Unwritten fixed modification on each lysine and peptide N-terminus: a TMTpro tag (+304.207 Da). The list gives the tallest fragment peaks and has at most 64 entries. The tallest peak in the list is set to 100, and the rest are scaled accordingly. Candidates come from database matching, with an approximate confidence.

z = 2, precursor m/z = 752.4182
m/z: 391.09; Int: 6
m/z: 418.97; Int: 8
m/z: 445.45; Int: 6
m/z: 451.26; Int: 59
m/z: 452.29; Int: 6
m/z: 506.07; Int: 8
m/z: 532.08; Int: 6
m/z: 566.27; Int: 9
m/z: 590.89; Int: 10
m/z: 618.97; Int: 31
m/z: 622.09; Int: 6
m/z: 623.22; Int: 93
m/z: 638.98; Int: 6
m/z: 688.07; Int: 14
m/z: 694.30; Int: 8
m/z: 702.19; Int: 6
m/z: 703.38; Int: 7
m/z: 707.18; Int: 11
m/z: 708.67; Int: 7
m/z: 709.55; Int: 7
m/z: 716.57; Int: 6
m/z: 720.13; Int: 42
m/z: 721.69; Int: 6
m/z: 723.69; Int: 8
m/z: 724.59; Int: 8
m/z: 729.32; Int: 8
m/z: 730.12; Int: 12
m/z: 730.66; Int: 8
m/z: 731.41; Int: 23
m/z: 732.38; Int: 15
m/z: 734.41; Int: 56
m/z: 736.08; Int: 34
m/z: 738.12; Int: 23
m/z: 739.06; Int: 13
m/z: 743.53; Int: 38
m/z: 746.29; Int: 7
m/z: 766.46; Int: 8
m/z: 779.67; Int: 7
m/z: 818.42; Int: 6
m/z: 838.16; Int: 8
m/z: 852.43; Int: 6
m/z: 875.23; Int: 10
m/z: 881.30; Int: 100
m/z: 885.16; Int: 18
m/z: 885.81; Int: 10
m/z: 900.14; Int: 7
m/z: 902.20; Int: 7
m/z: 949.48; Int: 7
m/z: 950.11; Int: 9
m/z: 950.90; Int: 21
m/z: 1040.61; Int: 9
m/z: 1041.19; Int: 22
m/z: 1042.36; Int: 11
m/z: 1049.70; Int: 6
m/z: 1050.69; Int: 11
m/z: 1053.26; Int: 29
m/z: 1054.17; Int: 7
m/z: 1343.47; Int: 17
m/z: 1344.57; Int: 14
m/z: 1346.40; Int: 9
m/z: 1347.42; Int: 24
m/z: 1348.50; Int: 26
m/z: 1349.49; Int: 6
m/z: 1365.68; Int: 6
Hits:
  NSIFN[Deamidated]GDK 99%
Elemental formula: C54[13C]14H108N12[15N]4O21
Monoisotopic mass: 1502.8226 Da
Explained intensity: 43%
Backbone bonds with an ion: 7 of 7
Neutral mass: 1502.822 Da
Annotated peaks:
y1: 451.26
y2: 566.27
y3: 623.22
y4: 738.12
y5: 885.16
b1: 418.97
b2: 506.07
b3: 618.97
b5: 881.30
b7: 1053.26
a1: 391.09
precursor-H2O(2+): 743.53
y1 iso1: 452.29
y4 iso1: 739.06
b7 iso1: 1054.17

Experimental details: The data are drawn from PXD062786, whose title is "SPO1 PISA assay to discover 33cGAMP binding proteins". Sample organism: Bacillus phage SPO1. Recorded for this sample: material: phage-infected cell lysate; extract: soluble protein after heat treatment (PISA); multiplexed conditions: buffer control, 3′3′-cGAMP 200 µM, 3′3′-cGG 200 µM; heat gradient 48–58 °C. Protein cleavage by trypsin. Tandem mass spectra were obtained on Orbitrap Eclipse by means of CID fragmentation. The fragment scans are low resolution (about ±0.5 m/z).